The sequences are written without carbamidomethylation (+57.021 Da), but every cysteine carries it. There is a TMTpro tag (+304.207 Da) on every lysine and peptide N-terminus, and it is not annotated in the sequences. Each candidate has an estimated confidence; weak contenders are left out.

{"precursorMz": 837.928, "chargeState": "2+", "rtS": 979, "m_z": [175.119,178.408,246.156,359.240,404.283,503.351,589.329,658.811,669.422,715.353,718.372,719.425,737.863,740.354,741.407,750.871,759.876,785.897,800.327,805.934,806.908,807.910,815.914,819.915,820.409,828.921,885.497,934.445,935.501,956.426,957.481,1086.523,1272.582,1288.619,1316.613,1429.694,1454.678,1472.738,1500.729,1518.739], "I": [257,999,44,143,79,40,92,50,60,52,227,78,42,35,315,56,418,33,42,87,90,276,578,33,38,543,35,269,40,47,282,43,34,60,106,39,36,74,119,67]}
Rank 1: VVTDTDETELAR plus a sodium ion in place of a proton (+21.982 Da), site not determined
Posterior probability: 90%
Could also be: none close
Species: Homo sapiens
Matched peaks: [(175.119, "y1"), (246.156, "y2"), (359.240, "y3"), (589.329, "y5"), (718.372, "y6"), (934.445, "y8"), (404.283, "b1"), (503.351, "b2"), (741.407, "b4"), (957.481, "b6"), (1086.523, "b7"), (1316.613, "b9"), (1429.694, "b10"), (1500.729, "b11"), (1288.619, "a9"), (1472.738, "a11"), (828.921, "parent-18^2+")]

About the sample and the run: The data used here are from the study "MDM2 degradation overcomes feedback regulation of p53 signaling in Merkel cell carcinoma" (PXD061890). The sample originates from Homo sapiens. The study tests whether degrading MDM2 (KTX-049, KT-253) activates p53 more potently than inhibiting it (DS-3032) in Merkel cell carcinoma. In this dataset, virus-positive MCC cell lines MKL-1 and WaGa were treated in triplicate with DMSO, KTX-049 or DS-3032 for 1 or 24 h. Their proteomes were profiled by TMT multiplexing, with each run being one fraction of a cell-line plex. Proteins were subjected to digestion with trypsin. How were the spectra acquired? On Orbitrap Fusion Lumos, using HCD.